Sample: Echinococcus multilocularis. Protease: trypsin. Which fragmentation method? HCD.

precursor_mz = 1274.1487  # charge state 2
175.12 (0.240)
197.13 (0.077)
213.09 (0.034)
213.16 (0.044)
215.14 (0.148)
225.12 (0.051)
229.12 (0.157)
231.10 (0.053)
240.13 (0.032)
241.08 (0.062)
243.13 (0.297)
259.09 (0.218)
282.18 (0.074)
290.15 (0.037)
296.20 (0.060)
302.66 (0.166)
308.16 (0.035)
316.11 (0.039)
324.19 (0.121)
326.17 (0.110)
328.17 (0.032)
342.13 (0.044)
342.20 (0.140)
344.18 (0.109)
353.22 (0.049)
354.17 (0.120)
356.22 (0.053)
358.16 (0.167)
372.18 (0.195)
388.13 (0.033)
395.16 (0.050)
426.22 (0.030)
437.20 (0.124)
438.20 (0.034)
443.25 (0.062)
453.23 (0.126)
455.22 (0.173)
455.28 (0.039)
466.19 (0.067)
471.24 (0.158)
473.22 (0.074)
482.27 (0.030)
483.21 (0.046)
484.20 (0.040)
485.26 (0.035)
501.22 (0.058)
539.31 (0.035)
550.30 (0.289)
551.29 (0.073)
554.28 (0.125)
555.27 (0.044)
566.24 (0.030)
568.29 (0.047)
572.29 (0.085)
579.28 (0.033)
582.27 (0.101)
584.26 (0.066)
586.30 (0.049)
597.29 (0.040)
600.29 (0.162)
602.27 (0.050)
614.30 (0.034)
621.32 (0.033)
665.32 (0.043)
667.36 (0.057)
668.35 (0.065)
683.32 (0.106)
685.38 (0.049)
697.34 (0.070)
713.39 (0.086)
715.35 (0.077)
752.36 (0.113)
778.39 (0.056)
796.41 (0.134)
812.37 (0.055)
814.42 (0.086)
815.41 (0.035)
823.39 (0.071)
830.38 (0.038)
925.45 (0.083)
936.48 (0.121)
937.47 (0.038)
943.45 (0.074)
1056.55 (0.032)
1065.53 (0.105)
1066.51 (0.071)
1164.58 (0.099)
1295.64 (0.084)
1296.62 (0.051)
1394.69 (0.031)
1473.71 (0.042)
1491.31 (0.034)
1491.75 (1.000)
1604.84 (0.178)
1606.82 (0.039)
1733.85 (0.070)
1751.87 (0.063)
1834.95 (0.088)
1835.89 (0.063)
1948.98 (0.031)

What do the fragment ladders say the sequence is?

A precursor at m/z 1274.1487 with charge 2+ means a neutral mass of 2546.283 Da.

From the C-terminus, the y series, with water plus one proton (19.018) as its origin:
y1 175.12: +156.10 = R
y2 290.15: +115.03 = D
y4 550.30: +260.15 = a gap that fits F + L/I (order open)
y5 665.32: +115.02 = D
y6 752.36: +87.04 = S
y7 823.39: +71.03 = A
y8 936.48: +113.09 = L/I
y9 1065.53: +129.05 = E
y10 1164.58: +99.05 = V
y12 1394.69: +230.11 = a gap that fits E + T, or M + V (order open)
y13 1491.75: +97.06 = P
y14 1604.84: +113.09 = L/I
MH+ exceeds the last y ion by 942.45, corresponding to a gap (residues unknown)

We read the b series from the N-terminus, starting from a proton (1.007):
b2 243.13: +242.12 = a gap that fits E + L/I, or K + N (order open)
b3 342.20: +99.07 = V
b4 471.24: +129.04 = E
b5 600.29: +129.05 = E
b7 814.42: +214.13 = a gap that fits L/I + T (order open)
b8 943.45: +129.03 = E
b9 1056.55: +113.10 = L/I

That gives [242.12]VEE[214.13]ELP[230.11]VELASD[260.15]DR; these steps do not settle the rest. L stands for leucine or isoleucine, which have the same mass.

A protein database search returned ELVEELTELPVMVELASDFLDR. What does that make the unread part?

- EL: calculated 242.127, observed 242.12
- LT: calculated 214.132, observed 214.13
- VM: calculated 230.109, observed 230.11
- FL: calculated 260.152, observed 260.15
Its calculated mass is 2546.283 Da, and the precursor gives 2546.283.

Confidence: high, 99%
Assignments: 175.12 (y1), 197.13 (internal PV), 213.09 (internal TE-18), 213.16 (internal LV), 215.14 (a2), 225.12 (b2-18), 229.12 (internal VE), 231.10 (internal TE), 241.08 (internal EE-18), 243.13 (b2), 259.09 (internal EE), 290.15 (y2), 324.19 (b3-18), 326.17 (internal ELT-18), 328.17 (internal PVM), 342.20 (b3), 344.18 (internal ELT), 354.17 (internal EEL-18), 358.16 (internal VEE), 372.18 (internal EEL), 443.25 (a4), 453.23 (b4-18), 471.24 (b4), 473.22 (internal EELT), 550.30 (y4), 582.27 (b5-18), 600.29 (b5), 665.32 (y5), 752.36 (y6), 796.41 (b7-18), 814.42 (b7), 823.39 (y7), 925.45 (b8-18), 936.48 (y8), 943.45 (b8), 1056.55 (b9), 1065.53 (y9), 1164.58 (y10), 1295.64 (y11), 1394.69 (y12), 1473.71 (y13-18), 1491.75 (y13), 1604.84 (y14), 1733.85 (y15), 1834.95 (y16)